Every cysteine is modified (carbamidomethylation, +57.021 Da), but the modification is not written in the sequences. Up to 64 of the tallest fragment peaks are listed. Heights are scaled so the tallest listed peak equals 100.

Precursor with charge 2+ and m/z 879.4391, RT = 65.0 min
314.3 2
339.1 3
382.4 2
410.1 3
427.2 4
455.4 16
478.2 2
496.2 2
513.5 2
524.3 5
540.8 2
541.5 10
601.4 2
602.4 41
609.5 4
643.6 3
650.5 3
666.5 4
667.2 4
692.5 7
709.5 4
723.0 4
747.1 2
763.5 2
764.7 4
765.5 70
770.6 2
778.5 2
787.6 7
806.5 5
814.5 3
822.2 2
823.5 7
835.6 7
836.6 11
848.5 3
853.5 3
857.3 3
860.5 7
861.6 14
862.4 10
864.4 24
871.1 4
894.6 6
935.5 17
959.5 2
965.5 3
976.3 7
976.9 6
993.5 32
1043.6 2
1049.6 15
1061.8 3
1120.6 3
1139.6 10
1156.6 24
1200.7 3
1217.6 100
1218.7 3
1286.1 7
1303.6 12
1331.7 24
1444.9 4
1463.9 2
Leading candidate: AIELNPANAVYFCNR(+6.02) (0.99)
Modifications: a heavy SILAC label on R15
Chemical formula: C71[13C]6H118N22O23S
Calculated monoisotopic mass: 1756.8662 Da
Mass error: -1.5 ppm
Explained intensity: 78%
Protein: Small glutamine-rich tetratricopeptide repeat-containing protein alpha (Sgta, Q8BJU0)
Location: 118-132
Annotated peaks: 314.3: b3, 427.2: b4, 455.4: y3, 513.5: a5, 524.3: b5-NH3, 541.5: b5, 602.4: y4, 609.5: y10²⁺, 666.5: y11²⁺, 692.5: b7-NH3, 709.5: b7, 723.0: y12²⁺, 765.5: y5, 787.6: y13²⁺, 806.5: b8-NH3, 823.5: b8, 864.4: y6, 894.6: b9, 935.5: y7, 993.5: b10, 1049.6: y8, 1120.6: y9, 1139.6: b11-NH3, 1156.6: b11, 1200.7: y10-NH3, 1217.6: y10, 1218.7: y10+i, 1303.6: b12, 1331.7: y11, 1444.9: y12, 1463.9: b13

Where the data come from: Material from Mus musculus was analysed. Sample details: strain: TtT/GF; material: cultured cells; silac mix: vehicle (light) and SB431542 TGFβ receptor I inhibitor (heavy); fraction: fraction 21. The peptides result from digestion with trypsin. Note that the instrument was LTQ Orbitrap. The fragment scans are low resolution (about ±0.5 m/z).